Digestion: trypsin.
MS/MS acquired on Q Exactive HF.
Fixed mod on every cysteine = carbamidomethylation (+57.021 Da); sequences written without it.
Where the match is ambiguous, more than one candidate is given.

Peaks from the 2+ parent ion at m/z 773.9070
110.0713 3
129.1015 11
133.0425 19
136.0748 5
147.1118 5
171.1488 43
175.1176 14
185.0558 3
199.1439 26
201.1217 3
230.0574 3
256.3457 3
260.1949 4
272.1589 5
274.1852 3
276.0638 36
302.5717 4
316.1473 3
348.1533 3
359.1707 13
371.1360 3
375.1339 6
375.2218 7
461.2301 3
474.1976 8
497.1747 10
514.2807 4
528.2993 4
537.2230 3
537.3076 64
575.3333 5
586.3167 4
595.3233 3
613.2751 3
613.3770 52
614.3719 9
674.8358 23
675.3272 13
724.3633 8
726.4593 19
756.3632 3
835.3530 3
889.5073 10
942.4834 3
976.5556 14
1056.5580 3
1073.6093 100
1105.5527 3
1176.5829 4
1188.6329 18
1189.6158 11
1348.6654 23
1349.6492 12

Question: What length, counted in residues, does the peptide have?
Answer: 13 residues long.

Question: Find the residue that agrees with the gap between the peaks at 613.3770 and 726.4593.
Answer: That is a gap of 113.0823, so it matches leucine or isoleucine (L/I) (residue mass 113.0841).

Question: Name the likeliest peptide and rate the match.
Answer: VVCDPSYLPNKVR
Conf.: secure, 99%

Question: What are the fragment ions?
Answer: 133.0425 imm. C(cam) | 136.0748 imm. Y | 171.1488 a2 | 175.1176 y1 | 199.1439 b2 | 274.1852 y2 | 276.0638 int CD | 348.1533 int PSY | 359.1707 b3 | 375.1339 int VCD | 474.1976 b4 | 528.2993 y9-H2O++ | 537.3076 y9++ | 613.3770 y5 | 674.8358 y11++ | 724.3633 y12++ | 726.4593 y6 | 976.5556 y8 | 1073.6093 y9 | 1188.6329 y10 | 1348.6654 y11

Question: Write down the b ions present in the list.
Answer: b2, b3 and b4.

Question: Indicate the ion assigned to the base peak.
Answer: The peak at m/z 1073.6093 is assigned to y9, which represents the last 9 residues (PSYLPNKVR), charge 1+.

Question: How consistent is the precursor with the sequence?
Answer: The error is +1.4 ppm relative to the theoretical m/z of 773.9060.